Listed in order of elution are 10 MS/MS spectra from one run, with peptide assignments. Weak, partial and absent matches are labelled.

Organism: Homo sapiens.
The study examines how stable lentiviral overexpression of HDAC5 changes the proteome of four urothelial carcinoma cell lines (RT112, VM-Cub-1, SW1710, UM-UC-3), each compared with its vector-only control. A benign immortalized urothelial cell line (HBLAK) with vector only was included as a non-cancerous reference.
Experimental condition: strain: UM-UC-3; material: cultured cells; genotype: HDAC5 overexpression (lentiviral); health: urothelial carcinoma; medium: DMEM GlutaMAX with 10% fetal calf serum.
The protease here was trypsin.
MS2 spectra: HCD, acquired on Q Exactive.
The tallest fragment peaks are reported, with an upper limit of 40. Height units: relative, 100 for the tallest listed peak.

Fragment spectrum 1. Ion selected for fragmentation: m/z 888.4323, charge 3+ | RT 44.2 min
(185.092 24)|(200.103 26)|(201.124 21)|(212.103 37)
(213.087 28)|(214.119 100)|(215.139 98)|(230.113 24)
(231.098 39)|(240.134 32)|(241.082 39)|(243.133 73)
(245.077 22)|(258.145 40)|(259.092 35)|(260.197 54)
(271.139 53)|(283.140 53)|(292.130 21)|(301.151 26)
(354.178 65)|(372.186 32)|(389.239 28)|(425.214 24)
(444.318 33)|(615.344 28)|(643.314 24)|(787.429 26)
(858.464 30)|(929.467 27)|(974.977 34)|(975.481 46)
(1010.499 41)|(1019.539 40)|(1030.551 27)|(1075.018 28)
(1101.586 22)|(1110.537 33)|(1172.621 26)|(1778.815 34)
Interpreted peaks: y18(2+) = 1075.018
Best match: GALQ(deam)GSAWQVSSEDVRWDTFPLGR, probability 30%; alternatively GALQGSAWQVSSEDVRWDTFPLGR at M+1, probability 20%; alternatively other, probability 50%

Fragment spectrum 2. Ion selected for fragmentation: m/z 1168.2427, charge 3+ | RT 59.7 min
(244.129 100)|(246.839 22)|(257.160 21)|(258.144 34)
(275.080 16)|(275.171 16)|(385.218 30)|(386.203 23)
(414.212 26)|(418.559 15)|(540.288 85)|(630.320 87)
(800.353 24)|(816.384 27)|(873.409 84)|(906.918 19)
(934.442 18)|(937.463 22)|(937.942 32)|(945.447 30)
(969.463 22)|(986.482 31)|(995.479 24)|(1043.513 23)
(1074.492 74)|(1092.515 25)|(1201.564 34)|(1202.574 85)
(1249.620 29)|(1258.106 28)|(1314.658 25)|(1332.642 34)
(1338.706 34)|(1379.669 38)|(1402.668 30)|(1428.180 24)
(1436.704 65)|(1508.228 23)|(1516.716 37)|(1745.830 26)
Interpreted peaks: y20(2+) = 1074.492 | y24(2+) = 1258.106 | y25(2+) +L = 1314.658 | b9 = 873.409 | b10 +L = 986.482 | b11 +G = 1043.513 | y2-H2O = 258.144 | y24-NH3(2+) = 1249.620 | b10-NH3 = 969.463
Best match: TLNAEGTDALGPNVDGTSVSPGDTEPM(ox)IRALEEK at M+2, probability 40%; alternatively TLNAEGTDALGPNVDGTSVSP(ox)GDTEPMIRALEEK at M+2, probability 15%; alternatively other, probability 45%

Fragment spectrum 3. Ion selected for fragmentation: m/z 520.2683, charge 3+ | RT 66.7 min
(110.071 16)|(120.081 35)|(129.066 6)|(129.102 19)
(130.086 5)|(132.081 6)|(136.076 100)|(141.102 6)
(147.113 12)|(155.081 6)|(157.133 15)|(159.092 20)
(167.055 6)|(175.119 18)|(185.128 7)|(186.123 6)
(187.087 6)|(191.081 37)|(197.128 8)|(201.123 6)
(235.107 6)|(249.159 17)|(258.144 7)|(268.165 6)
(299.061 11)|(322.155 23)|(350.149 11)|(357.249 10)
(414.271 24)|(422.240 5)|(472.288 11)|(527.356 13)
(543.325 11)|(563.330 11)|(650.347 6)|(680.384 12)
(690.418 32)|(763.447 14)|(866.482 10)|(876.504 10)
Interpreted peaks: y1 +K = 147.113 | y3 +FQ = 422.240 | y4(2+) +I = 268.165 | y5 +D = 650.347 | y1-H2O = 129.102 | y1-NH3 = 130.086 | y2-NH3 = 258.144 | imm. F = 120.081 | imm. Y = 136.076
Best match: (cam)-GFKDQIYDIFQK, probability 30%; alternatively GFK(cam)DQIYDIFQK, probability 5%; alternatively other, probability 65%

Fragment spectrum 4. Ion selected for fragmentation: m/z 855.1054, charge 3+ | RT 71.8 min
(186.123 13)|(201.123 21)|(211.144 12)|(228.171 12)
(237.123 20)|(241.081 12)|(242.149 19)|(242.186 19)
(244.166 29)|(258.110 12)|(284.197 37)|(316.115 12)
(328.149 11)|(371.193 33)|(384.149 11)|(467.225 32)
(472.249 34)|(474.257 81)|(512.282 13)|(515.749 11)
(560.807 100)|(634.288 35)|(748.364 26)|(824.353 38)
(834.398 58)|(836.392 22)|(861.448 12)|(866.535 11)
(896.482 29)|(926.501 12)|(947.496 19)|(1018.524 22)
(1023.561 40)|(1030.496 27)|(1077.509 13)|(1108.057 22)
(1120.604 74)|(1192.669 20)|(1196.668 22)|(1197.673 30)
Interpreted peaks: y9 = 926.501 | y10 +P = 1023.561 | y10(2+) = 512.282 | y11 +P = 1120.604 | y11(2+) = 560.807 | y22(2+) = 1108.057 | b2 +IS = 201.123
Best match: ISFPPSC(cam)PDAVVATPPGASPPVKDR at M+1, probability 60%; alternatively other, probability 40%

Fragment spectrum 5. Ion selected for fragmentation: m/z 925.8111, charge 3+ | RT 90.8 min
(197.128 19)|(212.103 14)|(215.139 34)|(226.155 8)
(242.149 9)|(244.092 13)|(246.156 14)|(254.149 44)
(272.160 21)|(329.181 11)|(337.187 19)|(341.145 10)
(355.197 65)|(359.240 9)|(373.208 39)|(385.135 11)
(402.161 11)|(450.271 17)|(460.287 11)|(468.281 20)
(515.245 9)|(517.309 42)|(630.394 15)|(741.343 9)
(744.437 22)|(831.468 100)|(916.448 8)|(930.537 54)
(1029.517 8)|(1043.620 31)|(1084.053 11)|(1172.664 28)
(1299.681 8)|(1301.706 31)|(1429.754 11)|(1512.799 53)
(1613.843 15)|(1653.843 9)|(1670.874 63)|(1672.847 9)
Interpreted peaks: -
Best match: no peptide assigned

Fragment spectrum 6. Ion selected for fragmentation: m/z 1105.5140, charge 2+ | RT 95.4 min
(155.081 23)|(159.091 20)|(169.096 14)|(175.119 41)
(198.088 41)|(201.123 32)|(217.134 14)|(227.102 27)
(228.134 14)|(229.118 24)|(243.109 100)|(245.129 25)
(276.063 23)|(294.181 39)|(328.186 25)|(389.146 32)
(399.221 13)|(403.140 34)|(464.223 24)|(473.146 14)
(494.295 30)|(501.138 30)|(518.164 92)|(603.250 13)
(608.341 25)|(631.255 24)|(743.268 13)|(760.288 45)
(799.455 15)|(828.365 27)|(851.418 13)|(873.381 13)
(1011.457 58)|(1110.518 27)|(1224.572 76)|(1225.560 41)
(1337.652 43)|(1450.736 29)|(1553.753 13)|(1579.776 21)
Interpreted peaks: y2 +FK = 294.181 | y4 +SL = 494.295 | y5 +N = 608.341 | y7 +NE = 851.418 | y8 +C(cam) = 1011.457 | y9 +V = 1110.518 | y10 +N = 1224.572 | y11 +I = 1337.652 | y12 +L = 1450.736 | y13 +E = 1579.776 | b2 +(cam)-GQ = 243.109 | b3 +C(cam) = 403.140 | b4 +D = 518.164 | b5 +L = 631.255 | b6 +E = 760.288 | b7 +L = 873.381 | b4-NH3 = 501.138 | b6-NH3 = 743.268 | int SL = 201.123 | int IN = 228.134 | int DL = 229.118 | int C(cam)D = 276.063 | int C(cam)DL = 389.146
Best match: (cam)-GQC(cam)DLELINVC(cam)NENSLFK, probability 70%; alternatively other, probability 30%

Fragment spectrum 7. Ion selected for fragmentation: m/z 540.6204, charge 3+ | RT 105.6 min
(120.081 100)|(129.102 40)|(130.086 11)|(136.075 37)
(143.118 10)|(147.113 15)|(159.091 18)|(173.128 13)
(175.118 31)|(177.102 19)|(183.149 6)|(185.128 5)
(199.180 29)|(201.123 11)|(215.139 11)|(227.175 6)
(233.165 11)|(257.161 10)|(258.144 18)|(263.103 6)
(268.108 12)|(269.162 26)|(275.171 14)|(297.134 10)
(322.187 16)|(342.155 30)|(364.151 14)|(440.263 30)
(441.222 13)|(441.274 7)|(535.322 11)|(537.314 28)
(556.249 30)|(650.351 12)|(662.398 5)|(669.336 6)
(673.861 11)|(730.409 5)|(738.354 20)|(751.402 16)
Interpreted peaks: y1 +K = 147.113 | y2 +Q = 275.171 | y4 +FI = 535.322 | y5 +D = 650.351 | y6 +T = 751.402 | b2 +(cam)-FH = 342.155 | b3 +V = 441.222 | b4 +D = 556.249 | b5 +I = 669.336 | y1-H2O = 129.102 | y1-NH3 = 130.086 | y2-H2O = 257.161 | y2-NH3 = 258.144 | b6-H2O = 738.354 | a1 = 177.102 | int IS-CO = 173.128 | int IS = 201.123 | int LT = 215.139 | int DF = 263.103 | int TDF = 364.151 | imm. F = 120.081
Best match: (cam)-FHVDISLTDFIQK, probability 65%; alternatively FH(cam)VDISLTDFIQK, probability 5%; alternatively other, probability 30%

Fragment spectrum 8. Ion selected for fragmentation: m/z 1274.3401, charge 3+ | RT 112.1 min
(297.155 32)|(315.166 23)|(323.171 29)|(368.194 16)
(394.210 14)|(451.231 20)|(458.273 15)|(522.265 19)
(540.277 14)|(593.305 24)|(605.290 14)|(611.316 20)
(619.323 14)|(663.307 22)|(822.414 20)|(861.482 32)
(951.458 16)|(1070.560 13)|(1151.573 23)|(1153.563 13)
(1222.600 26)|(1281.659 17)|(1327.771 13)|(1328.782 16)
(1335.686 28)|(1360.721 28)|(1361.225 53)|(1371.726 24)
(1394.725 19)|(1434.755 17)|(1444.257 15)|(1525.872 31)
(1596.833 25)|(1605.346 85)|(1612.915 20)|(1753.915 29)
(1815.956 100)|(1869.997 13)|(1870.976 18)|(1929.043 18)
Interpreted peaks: y4 = 458.273 | y7 +NYS = 822.414 | y8 +E = 951.458 | y10 +SL = 1151.573 | y11 +A = 1222.600 | y12 +I = 1335.686 | y13 +V = 1434.755 | y17 = 1815.956 | y18 +L = 1929.043 | y26(2+) = 1444.257 | y29(2+) +PPQ = 1605.346 | b4 = 315.166 | b7 +PAG = 540.277 | b8 +A = 611.316 | y29-NH3(2+) = 1596.833 | b4-H2O = 297.155 | b5-H2O = 394.210 | b7-H2O = 522.265 | b8-H2O = 593.305 | int PPQ = 323.171 | int PQPQ = 451.231 | int PPQPQD = 663.307
Best match: ATAAPAGAPPQPQDLEFTKLPNGLVIASLENYSPVSR at M+1, probability 90%
Modifications: none; Intensity explained: 61%; Backbone bonds with an ion: 13 of 36

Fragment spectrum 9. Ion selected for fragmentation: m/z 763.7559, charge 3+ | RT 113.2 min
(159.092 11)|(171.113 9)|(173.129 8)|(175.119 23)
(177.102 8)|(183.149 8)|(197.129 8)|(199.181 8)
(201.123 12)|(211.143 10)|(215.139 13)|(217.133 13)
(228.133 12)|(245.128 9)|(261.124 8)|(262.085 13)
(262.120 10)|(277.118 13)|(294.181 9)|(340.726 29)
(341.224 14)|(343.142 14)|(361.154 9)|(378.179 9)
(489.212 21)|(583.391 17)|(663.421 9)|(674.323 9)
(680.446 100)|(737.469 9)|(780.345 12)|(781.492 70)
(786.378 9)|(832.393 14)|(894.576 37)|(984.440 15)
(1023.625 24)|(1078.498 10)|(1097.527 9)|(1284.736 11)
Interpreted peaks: -
Best match: not identified

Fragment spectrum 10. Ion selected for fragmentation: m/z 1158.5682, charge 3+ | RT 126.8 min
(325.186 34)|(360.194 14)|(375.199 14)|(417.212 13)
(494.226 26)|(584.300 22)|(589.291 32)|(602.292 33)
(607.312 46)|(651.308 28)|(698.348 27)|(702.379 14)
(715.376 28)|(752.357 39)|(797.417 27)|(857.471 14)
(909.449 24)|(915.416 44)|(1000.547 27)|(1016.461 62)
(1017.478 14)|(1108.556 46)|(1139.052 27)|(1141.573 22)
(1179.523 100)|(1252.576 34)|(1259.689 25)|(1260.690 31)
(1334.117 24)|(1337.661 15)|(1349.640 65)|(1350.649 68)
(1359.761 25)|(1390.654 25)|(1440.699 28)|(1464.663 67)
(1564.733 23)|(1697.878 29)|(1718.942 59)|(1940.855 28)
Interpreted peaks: y3 +AER = 375.199 | y5 +FE = 651.308 | y6 +T = 752.357 | y7 +Y = 915.416 | y8 +T = 1016.461 | y9 +Y = 1179.523 | y11 +GL = 1349.640 | y12 +D = 1464.663 | y16 = 1940.855 | b6 = 607.312 | b6-H2O = 589.291 | b7-H2O = 702.379 | int PLN = 325.186 | int PLNNY = 602.292 | int PLNNYL = 715.376 | y11 iso1 = 1350.649
Best match: IATSAYIPLNNYLVFN(deam)DVDGLYTYTFEAER, probability 65%; alternatively IATSAYIPLNNYLVFNDVDGLYTYTFEAER at M+1, probability 10%; alternatively other, probability 25%